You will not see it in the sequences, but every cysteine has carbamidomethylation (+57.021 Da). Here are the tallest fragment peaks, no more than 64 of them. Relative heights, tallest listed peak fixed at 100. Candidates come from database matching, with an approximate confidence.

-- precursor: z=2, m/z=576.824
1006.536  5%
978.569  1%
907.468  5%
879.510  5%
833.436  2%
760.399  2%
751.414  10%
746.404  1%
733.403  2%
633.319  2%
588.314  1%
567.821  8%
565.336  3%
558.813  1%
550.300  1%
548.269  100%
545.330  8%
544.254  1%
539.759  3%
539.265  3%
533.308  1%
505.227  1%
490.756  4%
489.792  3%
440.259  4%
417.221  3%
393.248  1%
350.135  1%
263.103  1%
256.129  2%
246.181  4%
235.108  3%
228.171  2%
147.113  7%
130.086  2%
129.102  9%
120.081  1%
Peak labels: 120.081 -> imm F, 129.102 -> y1-H2O, 130.086 -> y1-NH3, 147.113 -> y1, 228.171 -> y2-H2O, 246.181 -> y2, 256.129 -> b3-H2O, 393.248 -> y3, 440.259 -> y7^2+, 489.792 -> y8^2+, 533.308 -> y9^2+, 565.336 -> y5, 567.821 -> prec-H2O^2+, 588.314 -> b5, 733.403 -> y6-H2O, 751.414 -> y6, 760.399 -> b7, 879.510 -> y7, 907.468 -> b8, 978.569 -> y8, 1006.536 -> b9
Matches:
  SSVKWTAFVK (prob. 99%)
Modifications: none | Calculated mass: 1151.6339 Da | Bond coverage: 8 of 9 | Neutral mass: 1151.633 Da | Order not shown by the fragments: T6-A7

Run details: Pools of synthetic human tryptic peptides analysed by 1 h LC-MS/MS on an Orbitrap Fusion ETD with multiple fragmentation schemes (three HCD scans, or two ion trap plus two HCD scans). Sample conditions: run type: standard. Ions fragmented via HCD. The peptides are synthetic standards.